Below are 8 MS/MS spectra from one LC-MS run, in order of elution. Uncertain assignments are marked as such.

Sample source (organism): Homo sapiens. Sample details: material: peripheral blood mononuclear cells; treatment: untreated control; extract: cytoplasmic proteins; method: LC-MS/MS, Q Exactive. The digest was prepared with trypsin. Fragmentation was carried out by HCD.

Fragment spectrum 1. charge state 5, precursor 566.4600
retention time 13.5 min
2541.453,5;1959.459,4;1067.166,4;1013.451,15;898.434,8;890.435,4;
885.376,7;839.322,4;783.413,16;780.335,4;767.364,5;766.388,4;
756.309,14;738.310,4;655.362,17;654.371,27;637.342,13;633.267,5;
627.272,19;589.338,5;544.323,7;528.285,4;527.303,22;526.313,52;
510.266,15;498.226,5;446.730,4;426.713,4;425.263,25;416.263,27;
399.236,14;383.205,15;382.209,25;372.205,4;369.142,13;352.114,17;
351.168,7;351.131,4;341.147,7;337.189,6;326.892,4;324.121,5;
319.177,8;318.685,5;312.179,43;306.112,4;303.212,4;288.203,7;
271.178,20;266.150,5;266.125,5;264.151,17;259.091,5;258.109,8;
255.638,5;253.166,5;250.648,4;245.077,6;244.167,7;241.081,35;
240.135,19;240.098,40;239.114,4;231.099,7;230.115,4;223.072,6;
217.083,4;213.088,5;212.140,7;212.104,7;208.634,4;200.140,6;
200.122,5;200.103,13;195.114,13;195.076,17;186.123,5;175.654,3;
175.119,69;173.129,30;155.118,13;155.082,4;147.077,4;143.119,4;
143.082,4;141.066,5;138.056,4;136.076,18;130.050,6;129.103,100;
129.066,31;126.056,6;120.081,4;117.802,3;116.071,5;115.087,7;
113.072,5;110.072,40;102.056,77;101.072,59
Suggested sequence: KAAQQQEEQEEKEEEDDEQTLHR with an M+1 precursor - fairly confident
Chemical formula: C113H179N35O50 | Monoisotopic mass: 2826.2540 Da
Assignments: 175.119 y(1); 312.179 y(2); 425.263 y(3); 526.313 y(4); 654.371 y(5); 783.413 y(6); 898.434 y(7); 200.140 b(2); 271.178 b(3); 399.236 b(4); 200.122 b(4)(2+); 264.151 b(5)(2+); 318.685 y(5)-H2O(2+); 383.205 y(6)-H2O(2+); 627.272 y(10)-H2O(2+); 885.376 y(14)-NH3(2+); 253.166 b(3)-H2O; 382.209 b(4)-NH3; 510.266 b(5)-NH3; 255.638 b(5)-NH3(2+); 637.342 b(6)-H2O; 319.177 b(6)-H2O(2+); 766.388 b(7)-H2O; 767.364 b(7)-NH3; 101.072 immonium Q; 102.056 immonium E; 110.072 immonium H

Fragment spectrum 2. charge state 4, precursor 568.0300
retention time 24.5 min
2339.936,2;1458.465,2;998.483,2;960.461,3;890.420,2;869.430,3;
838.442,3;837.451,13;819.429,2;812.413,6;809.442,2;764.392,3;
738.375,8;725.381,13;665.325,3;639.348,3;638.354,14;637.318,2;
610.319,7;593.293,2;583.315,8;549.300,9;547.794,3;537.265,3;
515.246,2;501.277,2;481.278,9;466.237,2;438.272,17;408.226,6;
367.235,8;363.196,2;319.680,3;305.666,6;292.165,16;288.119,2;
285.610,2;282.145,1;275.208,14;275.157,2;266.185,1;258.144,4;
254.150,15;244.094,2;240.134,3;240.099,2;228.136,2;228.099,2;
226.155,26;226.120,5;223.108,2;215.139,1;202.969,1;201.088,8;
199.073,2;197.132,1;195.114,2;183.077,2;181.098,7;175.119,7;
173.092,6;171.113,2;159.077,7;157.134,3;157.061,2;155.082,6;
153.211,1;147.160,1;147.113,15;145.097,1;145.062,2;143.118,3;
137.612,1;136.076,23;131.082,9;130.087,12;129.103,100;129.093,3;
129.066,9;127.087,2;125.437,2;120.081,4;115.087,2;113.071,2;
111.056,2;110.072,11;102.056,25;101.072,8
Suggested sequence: (ac)-M(ox)AVLNEQVKEAEGSSAEYKK - fairly confident
Chemical formula: C96H157N25O36S | Monoisotopic mass: 2268.0944 Da
Assignments: 147.113 y(1); 275.208 y(2); 438.272 y(3); 638.354 y(5); 319.680 y(5)(2+); 725.381 y(6); 363.196 y(6)(2+); 812.413 y(7); 869.430 y(8); 998.483 y(9); 637.318 y(17)(3+); 129.103 y(1)-H2O; 130.087 y(1)-NH3; 549.300 y(4)-H2O; 275.157 y(4)-H2O(2+); 890.420 y(16)-NH3(2+); 288.119 SAE internal; 101.072 immonium Q; 102.056 immonium E; 136.076 immonium Y

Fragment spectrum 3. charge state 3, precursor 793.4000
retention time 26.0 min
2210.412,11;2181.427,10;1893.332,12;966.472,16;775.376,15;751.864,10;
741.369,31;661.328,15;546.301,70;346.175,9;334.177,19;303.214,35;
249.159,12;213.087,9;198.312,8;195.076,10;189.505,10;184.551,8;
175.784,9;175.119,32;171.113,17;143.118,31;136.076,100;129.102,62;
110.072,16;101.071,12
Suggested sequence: AVYISVQDKEGEKGVNN(deam)GGEKR - fairly confident
Chemical formula: C100H164N30O37 | Monoisotopic mass: 2377.1874 Da
Assignments: 175.119 y(1); 303.214 y(2); 546.301 y(5); 661.328 y(6); 775.376 y(7); 966.472 y(18)(2+); 171.113 b(2); 334.177 b(3); 143.118 a(2); 101.071 immonium Q; 136.076 immonium Y

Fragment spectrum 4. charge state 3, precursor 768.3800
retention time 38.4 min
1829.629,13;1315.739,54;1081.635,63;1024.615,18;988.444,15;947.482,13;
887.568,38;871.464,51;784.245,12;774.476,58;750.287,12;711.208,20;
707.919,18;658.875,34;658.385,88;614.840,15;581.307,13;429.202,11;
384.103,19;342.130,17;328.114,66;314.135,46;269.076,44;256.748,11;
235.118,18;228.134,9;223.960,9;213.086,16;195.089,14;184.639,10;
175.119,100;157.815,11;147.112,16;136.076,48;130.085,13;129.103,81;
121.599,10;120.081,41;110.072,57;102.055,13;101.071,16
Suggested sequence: (carb)-MEEEPDDVPHGHITSLAVKR - fairly confident
Chemical formula: C97H155N29O34S | Monoisotopic mass: 2302.1012 Da
Assignments: 175.119 y(1); 774.476 y(7); 887.568 y(8); 1024.615 y(9); 1081.635 y(10); 1315.739 y(12); 658.385 y(12)(2+); 707.919 y(13)(2+); 871.464 y(16)(2+); 213.086 PD internal; 235.118 PH internal; 328.114 PDD internal; 102.055 immonium E; 110.072 immonium H

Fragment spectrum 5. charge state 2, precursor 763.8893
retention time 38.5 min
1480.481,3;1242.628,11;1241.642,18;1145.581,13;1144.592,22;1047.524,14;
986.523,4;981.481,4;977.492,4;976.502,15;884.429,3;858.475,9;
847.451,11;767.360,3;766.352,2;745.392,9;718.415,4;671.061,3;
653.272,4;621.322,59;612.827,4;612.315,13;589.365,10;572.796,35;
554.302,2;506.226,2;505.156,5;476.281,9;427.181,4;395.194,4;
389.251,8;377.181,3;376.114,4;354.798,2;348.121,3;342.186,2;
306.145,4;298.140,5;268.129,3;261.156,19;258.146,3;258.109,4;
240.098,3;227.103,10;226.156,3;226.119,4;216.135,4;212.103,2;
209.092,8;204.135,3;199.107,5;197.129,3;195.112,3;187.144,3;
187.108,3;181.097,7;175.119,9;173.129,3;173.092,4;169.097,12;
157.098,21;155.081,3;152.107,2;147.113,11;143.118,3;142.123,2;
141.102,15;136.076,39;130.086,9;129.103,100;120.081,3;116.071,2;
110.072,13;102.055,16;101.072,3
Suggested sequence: GVEPPAEEELSKGGK - confident
Chemical formula: C65H107N17O25 | Monoisotopic mass: 1525.7624 Da
Assignments: 147.113 y(1); 204.135 y(2); 261.156 y(3); 389.251 y(4); 476.281 y(5); 589.365 y(6); 718.415 y(7); 847.451 y(8); 976.502 y(9); 1047.524 y(10); 1144.592 y(11); 572.796 y(11)(2+); 1241.642 y(12); 621.322 y(12)(2+); 157.098 b(2); 130.086 y(1)-NH3; 187.108 y(2)-NH3; 612.315 y(12)-H2O(2+); 268.129 b(3)-H2O; 129.103 a(2); 258.146 a(3); 141.102 PA-CO internal; 169.097 PA internal; 195.112 PP internal; 199.107 EP-CO internal; 209.092 EP-H2O internal; 216.135 SK internal; 227.103 EP internal; 298.140 PAE internal; 395.194 EPPA internal; 427.181 PAEE internal; 102.055 immonium E

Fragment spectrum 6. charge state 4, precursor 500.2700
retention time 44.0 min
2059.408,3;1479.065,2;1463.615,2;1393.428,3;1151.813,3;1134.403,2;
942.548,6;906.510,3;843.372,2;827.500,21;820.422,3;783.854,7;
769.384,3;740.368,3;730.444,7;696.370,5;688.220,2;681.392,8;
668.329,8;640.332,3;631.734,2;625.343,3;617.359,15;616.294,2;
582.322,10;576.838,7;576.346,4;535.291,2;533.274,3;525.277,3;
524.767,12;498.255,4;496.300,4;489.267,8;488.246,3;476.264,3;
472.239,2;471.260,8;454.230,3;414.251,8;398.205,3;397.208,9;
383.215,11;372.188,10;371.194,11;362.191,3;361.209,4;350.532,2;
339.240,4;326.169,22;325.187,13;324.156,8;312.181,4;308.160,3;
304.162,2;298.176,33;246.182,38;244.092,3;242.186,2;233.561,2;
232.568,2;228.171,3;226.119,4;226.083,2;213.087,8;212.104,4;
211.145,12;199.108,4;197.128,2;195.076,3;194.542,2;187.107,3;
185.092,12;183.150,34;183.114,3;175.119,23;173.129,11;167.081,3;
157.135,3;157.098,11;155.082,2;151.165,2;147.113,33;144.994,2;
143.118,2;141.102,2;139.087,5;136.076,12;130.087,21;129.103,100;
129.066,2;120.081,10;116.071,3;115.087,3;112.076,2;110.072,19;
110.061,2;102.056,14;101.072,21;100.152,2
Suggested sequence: (ac)-M(ox)EIATKDPLNPIKQDVK - confident
Chemical formula: C87H148N22O29S | Monoisotopic mass: 1997.0503 Da
Assignments: 147.113 y(1); 246.182 y(2); 361.209 y(3); 489.267 y(4); 617.359 y(5); 730.444 y(6); 827.500 y(7); 414.251 y(7)(2+); 576.346 y(10)(2+); 129.103 y(1)-H2O; 130.087 y(1)-NH3; 228.171 y(2)-H2O; 471.260 y(4)-H2O; 472.239 y(4)-NH3; 625.343 y(11)-NH3(2+); 325.187 PLN internal; 326.169 DPL internal; 339.240 PIK internal; 372.188 KQD internal; 582.322 PIKQD internal; 681.392 PIKQDV internal; 101.072 immonium Q; 102.056 immonium E

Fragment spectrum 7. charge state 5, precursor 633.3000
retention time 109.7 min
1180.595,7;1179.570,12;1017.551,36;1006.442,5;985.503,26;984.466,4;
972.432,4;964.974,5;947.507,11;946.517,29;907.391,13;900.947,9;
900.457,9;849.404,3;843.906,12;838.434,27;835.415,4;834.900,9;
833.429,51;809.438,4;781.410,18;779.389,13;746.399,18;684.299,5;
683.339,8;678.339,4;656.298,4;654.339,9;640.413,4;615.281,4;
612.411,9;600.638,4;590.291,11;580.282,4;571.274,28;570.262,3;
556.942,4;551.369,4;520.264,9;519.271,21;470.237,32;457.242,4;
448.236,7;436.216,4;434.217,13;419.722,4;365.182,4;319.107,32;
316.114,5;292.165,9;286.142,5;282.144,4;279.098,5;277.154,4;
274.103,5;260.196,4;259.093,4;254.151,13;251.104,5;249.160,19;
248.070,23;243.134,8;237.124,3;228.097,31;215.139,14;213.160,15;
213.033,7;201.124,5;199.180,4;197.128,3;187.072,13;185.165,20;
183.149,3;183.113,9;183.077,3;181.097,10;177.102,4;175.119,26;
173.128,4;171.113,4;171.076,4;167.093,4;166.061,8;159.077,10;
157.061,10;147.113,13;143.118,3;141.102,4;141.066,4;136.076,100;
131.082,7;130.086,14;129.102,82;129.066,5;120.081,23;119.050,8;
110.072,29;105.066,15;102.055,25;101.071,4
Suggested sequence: LYKYDYN(deam)SGEELESYKGHFGPIHC(cam)VR - tentative or LYKYDYNSGEELESYKGHFGPIHC(cam)VR with an M+1 precursor - tentative
Deamidation and a 13C precursor both add about 1 Da.
Assignments (first sequence): 175.119 y(1); 434.217 y(3); 571.274 y(4); 286.142 y(4)(2+); 781.410 y(6); 838.434 y(7); 419.722 y(7)(2+); 985.503 y(8); 1179.570 y(10); 590.291 y(10)(2+); 654.339 y(11)(2+); 779.389 y(13)(2+); 843.906 y(14)(2+); 900.457 y(15)(2+); 600.638 y(15)(3+); 964.974 y(16)(2+); 277.154 b(2); 683.339 b(5); 834.900 y(14)-H2O(2+); 249.160 a(2); 274.103 SGE internal; 316.114 GEE internal; 436.216 SYKG internal; 102.055 immonium E; 110.072 immonium H; 120.081 immonium F; 136.076 immonium Y

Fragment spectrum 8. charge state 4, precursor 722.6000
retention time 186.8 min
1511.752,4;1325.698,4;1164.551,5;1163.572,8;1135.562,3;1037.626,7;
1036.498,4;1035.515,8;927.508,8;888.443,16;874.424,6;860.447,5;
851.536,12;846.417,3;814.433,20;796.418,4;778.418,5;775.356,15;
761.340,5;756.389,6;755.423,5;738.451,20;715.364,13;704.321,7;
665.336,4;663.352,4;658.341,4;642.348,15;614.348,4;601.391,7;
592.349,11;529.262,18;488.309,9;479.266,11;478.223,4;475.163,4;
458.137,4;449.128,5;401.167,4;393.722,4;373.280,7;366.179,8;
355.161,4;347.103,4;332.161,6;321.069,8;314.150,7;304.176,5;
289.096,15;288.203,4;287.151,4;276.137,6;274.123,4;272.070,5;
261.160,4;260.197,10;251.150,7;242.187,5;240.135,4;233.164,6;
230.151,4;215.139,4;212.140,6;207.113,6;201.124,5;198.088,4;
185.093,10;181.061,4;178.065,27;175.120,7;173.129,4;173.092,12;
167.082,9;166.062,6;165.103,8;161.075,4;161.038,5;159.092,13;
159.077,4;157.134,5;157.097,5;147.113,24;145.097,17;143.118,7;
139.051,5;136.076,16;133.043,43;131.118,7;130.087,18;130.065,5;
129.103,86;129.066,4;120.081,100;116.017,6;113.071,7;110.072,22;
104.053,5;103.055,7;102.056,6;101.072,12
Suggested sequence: TALKEDGVLC(cam)C(cam)Q(deam)GEC(cam)QWLHLDLIK - fairly confident or TALKEDGVLC(cam)C(cam)QGEC(cam)QWLHLDLIK with an M+1 precursor - doubtful
Deamidation and a 13C precursor both add about 1 Da.
Chemical formula: C124H199N33O40S3 | Monoisotopic mass: 2886.3714 Da
Assignments (first sequence): 147.113 y(1); 260.197 y(2); 373.280 y(3); 488.309 y(4); 601.391 y(5); 738.451 y(6); 851.536 y(7); 1037.626 y(8); 1325.698 y(10); 663.352 y(10)(2+); 756.389 y(12)(2+); 173.092 b(2); 658.341 b(6); 715.364 b(7); 814.433 b(8); 927.508 b(9); 129.103 y(1)-H2O; 130.087 y(1)-NH3; 242.187 y(2)-H2O; 796.418 b(8)-H2O; 145.097 a(2); 347.103 C(cam)Q(deam)G internal; 366.179 HLD internal; 401.167 EDGV internal; 475.163 GEC(cam)Q internal; 101.072 immonium Q; 102.056 immonium E; 110.072 immonium H; 133.043 immonium C(cam); 159.092 immonium W